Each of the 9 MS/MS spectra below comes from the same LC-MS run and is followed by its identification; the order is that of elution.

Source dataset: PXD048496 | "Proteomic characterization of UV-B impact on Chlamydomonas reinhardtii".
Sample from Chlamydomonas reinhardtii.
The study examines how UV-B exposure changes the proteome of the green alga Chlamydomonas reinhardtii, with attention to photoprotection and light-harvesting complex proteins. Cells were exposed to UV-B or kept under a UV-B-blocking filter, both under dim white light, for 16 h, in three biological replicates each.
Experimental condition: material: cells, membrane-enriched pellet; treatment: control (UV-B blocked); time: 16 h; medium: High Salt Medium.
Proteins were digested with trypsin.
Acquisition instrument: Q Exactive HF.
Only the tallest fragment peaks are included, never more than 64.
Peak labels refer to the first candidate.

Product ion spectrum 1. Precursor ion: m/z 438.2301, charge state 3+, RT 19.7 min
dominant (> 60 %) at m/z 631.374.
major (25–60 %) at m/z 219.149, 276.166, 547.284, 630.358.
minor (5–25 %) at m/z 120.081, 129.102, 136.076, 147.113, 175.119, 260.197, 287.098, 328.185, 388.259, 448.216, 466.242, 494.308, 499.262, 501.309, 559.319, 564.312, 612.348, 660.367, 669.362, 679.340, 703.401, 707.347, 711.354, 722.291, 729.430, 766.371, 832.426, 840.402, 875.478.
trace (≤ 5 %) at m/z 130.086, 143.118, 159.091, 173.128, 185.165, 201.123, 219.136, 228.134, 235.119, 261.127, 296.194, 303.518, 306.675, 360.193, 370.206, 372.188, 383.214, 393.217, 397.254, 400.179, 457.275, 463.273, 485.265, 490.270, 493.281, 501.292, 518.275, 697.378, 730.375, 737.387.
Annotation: [(147.113, "y1"), (260.197, "y2"), (397.254, "y3"), (494.308, "y4"), (711.354, "y6"), (840.402, "y7"), (261.127, "b2"), (360.193, "b3"), (129.102, "y1-18"), (130.086, "y1-17"), (296.194, "b3-64")]
Candidate: M[Oxidation]LVIEGC[Carbamidomethyl]PHLK (prob. 90%)
Calculated mass: 1311.6679 Da | Cleavages seen: 8 of 10 | Stretches of unproven order: M1-L2, G6-C7

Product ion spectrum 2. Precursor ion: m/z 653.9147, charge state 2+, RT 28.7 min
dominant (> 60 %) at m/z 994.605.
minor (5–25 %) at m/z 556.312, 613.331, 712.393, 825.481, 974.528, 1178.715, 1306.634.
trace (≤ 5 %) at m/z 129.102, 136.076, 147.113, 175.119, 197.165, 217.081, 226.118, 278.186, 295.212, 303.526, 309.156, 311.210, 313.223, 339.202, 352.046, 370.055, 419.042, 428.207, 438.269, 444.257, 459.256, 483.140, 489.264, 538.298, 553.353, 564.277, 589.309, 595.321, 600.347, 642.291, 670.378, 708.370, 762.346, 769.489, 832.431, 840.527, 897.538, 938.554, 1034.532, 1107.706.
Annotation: [(175.119, "y1"), (444.257, "y4"), (769.489, "y7"), (840.527, "y8"), (897.538, "y9"), (994.605, "y10"), (1107.706, "y11"), (1178.715, "y12"), (313.223, "b3"), (295.212, "b3-18"), (226.118, "PGA internal"), (339.202, "ALPG internal"), (438.269, "PGALV internal")]
Candidate: KALPGALVLAPTR (prob. 99%)
Calculated mass: 1305.8133 Da | Cleavages seen: 8 of 12 | Stretches of unproven order: L7-L9, A10-T12

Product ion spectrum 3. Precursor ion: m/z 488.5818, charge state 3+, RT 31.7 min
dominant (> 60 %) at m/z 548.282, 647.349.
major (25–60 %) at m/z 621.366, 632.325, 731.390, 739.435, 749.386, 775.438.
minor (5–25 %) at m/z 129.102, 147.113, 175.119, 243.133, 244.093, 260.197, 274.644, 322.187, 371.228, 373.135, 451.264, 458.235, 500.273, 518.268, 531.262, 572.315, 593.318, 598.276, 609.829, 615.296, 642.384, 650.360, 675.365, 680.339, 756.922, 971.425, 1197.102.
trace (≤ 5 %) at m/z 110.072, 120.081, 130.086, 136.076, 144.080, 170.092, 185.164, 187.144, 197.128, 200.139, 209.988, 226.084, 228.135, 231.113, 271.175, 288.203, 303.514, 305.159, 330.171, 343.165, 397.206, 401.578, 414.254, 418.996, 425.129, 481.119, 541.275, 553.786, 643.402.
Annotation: [(175.119, "y1"), (322.187, "y2"), (548.282, "y4"), (274.644, "y4(2+)"), (647.349, "y5"), (775.438, "y6"), (609.829, "y10(2+)"), (305.159, "y2-17"), (120.081, "imm. F")]
Candidate: NMNESLKVPEFR (prob. 99%)
Calculated mass: 1462.7238 Da | Cleavages seen: 6 of 11 | Stretches of unproven order: N1-M2, N3-L6, P9-E10

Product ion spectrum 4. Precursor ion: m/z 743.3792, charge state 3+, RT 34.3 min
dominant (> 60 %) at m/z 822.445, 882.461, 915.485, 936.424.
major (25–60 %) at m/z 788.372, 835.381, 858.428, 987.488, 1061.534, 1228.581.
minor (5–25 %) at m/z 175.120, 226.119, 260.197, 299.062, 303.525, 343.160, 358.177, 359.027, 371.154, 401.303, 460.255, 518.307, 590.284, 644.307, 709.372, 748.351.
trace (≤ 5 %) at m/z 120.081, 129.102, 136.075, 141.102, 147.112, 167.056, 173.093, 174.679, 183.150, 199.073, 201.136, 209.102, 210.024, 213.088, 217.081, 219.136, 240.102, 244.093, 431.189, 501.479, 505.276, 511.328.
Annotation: [(147.112, "y1"), (590.284, "y5"), (748.351, "y7"), (835.381, "y8"), (936.424, "y9"), (709.372, "b7"), (822.445, "b8"), (460.255, "b9(2+)"), (129.102, "y1-18")]
Candidate: LNTAHTALPLM[Oxidation]LTSSAEQEGK (prob. 90%)
Calculated mass: 2227.1154 Da | Cleavages seen: 8 of 20 | Stretches of unproven order: L1-A7, L10-L12, S15-A16, E17-G20

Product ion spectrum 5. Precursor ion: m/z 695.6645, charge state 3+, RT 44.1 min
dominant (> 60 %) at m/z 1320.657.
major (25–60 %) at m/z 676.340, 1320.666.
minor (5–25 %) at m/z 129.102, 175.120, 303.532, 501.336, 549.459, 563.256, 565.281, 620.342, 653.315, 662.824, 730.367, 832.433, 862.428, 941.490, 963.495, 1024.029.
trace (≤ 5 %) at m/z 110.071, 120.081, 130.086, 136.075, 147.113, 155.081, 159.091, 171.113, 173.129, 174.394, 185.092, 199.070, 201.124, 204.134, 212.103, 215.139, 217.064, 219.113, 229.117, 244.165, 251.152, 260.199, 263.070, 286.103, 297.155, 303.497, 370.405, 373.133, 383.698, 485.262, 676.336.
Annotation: [(175.120, "y1"), (563.256, "y4"), (676.340, "y5"), (862.428, "y7"), (963.495, "y8"), (1320.657, "y11"), (263.070, "b2"), (199.070, "b2-64"), (212.103, "PN internal"), (136.075, "imm. Y")]
Candidate: M[Oxidation]DPNYKPPYTSVLEC[Carbamidomethyl]VR (prob. 90%)
Calculated mass: 2083.9707 Da | Cleavages seen: 7 of 16 | Stretches of unproven order: M1-D2, P3-K6, P7-Y9, S11-V12, E14-V16

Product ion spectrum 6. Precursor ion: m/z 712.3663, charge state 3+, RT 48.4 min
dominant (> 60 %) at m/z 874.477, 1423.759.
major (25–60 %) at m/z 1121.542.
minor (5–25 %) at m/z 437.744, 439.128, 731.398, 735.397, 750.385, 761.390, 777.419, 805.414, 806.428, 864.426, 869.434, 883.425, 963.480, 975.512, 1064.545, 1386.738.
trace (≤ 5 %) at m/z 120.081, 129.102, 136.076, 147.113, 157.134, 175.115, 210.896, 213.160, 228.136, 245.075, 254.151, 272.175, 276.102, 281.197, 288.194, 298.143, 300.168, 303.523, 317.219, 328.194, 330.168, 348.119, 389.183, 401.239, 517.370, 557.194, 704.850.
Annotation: [(147.113, "y1"), (317.219, "y3"), (750.385, "y7"), (864.426, "y8"), (963.480, "y9"), (1064.545, "y10"), (276.102, "b2"), (389.183, "b3"), (129.102, "y1-18"), (401.239, "y4-17"), (883.425, "b8-18")]
Candidate: M[Oxidation]QLPLTSNLGTVNC[Carbamidomethyl]ATTGIK (prob. 90%)
Calculated mass: 2134.0762 Da | Cleavages seen: 8 of 19 | Stretches of unproven order: M1-Q2, P4-G10, C14-T17, G18-I19

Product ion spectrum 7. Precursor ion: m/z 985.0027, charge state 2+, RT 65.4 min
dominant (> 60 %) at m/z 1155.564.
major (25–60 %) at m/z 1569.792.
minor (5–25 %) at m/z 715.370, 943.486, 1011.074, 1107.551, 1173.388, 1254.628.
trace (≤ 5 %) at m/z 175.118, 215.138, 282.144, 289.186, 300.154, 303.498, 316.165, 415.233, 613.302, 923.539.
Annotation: [(175.118, "y1"), (943.486, "y8"), (1155.564, "y10"), (1569.792, "y14"), (215.138, "b2"), (715.370, "b7"), (1254.628, "b12"), (316.165, "PFA internal"), (415.233, "PFAV internal")]
Candidate: ITGQPFAVPDLDTPINDR (prob. 90%)
Calculated mass: 1967.9953 Da | Cleavages seen: 7 of 17 | Stretches of unproven order: I1-T2, G3-Q4, P5-A7, P9-D10, L11-D12, T13-D17

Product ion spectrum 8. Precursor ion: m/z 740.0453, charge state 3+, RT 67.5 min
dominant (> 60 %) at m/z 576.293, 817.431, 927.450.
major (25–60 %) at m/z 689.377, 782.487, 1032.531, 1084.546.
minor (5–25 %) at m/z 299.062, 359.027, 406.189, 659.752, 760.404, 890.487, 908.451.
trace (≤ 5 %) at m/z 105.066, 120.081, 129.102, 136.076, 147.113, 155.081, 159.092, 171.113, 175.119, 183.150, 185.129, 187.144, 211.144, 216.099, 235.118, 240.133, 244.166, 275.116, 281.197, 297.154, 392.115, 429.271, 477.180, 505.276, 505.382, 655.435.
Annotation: [(175.119, "y1"), (406.189, "y3"), (576.293, "y5"), (689.377, "y6"), (760.404, "y7"), (817.431, "y8"), (1032.531, "y10"), (187.144, "a2"), (171.113, "AV internal"), (183.150, "LP-28 internal"), (185.129, "AI internal"), (211.144, "LP internal"), (216.099, "SQ internal"), (392.115, "DEM[Oxidation] internal")]
Candidate: TLSIDEM[Oxidation]LPAVSQGAIGIAC[Carbamidomethyl]R (prob. 90%)
Calculated mass: 2217.1133 Da | Cleavages seen: 7 of 20 | Stretches of unproven order: T1-V11, S12-Q13, G17-I18, A19-C20

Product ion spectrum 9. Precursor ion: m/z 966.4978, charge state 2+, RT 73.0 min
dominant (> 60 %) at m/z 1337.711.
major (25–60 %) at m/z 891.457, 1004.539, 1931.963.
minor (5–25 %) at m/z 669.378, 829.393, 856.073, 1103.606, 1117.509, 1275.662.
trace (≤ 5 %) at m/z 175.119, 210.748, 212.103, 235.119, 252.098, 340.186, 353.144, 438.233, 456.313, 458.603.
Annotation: [(175.119, "y1"), (891.457, "y7"), (1004.539, "y8"), (1103.606, "y9"), (1337.711, "y11"), (353.144, "b4"), (829.393, "b8"), (235.119, "PH internal"), (340.186, "PLE internal")]
Candidate: [Gln->pyro-Glu]-QGSPLEPHVLPYLVEDR (prob. 90%)
Calculated mass: 1930.9789 Da | Cleavages seen: 6 of 16 | Stretches of unproven order: Q1-P4, L5-E6, P7-H8, P11-D16